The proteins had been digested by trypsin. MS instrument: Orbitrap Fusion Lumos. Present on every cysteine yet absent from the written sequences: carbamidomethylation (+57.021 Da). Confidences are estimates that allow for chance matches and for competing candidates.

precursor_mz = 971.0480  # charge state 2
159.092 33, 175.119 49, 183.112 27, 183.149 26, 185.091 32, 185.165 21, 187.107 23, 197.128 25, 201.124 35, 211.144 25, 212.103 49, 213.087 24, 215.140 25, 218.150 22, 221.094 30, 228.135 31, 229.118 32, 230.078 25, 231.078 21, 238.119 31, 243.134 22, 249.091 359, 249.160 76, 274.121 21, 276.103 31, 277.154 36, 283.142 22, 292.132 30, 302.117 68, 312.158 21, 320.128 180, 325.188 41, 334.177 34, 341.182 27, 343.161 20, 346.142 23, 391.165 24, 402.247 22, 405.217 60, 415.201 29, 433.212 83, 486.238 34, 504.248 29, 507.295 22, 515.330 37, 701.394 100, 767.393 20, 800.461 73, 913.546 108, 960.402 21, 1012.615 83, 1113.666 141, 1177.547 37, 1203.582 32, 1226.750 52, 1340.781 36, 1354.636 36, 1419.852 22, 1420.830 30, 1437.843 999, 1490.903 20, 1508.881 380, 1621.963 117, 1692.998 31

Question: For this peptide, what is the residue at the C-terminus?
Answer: Arginine [R].

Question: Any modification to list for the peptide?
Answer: Yes, namely oxidation on M1.

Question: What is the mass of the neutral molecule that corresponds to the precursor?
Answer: 1940.081 Da, where the mass equals 2 times (m/z − 1.00728).

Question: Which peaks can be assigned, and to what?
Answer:
y1	175.119
int. TV-H2O	183.112
b2-CH4SO	185.091
int. LT-H2O	197.128
int. TV	201.124
int. PN	212.103
int. LT	215.140
a2	221.094
int. NL	228.135
b2-H2O	231.078
int. EL	243.134
b2	249.091
int. APN	283.142
a3	292.132
b3-H2O	302.117
b3	320.128
int. PNL	325.188
y4	402.247
a4	405.217
b4-H2O	415.201
b4	433.212
b5-H2O	486.238
b5	504.248
y5	515.330
y7	701.394
y8	800.461
y9	913.546
y10	1012.615
y11	1113.666
y12	1226.750
y13	1340.781
y14	1437.843
y15	1508.881
y16	1621.963
y17	1692.998

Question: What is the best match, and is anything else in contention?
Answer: M(ox)TAIAPNLTVLVGELVGAR [0.99]

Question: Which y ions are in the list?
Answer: y1, y4, y5, y7, y8, y9, y10, y11, y12, y13, y14, y15, y16 and y17.

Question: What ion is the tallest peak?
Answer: m/z 1437.843, ion y14, the last 14 residues (PNLTVLVGELVGAR), charge 1+.

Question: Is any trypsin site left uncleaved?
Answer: No site was missed.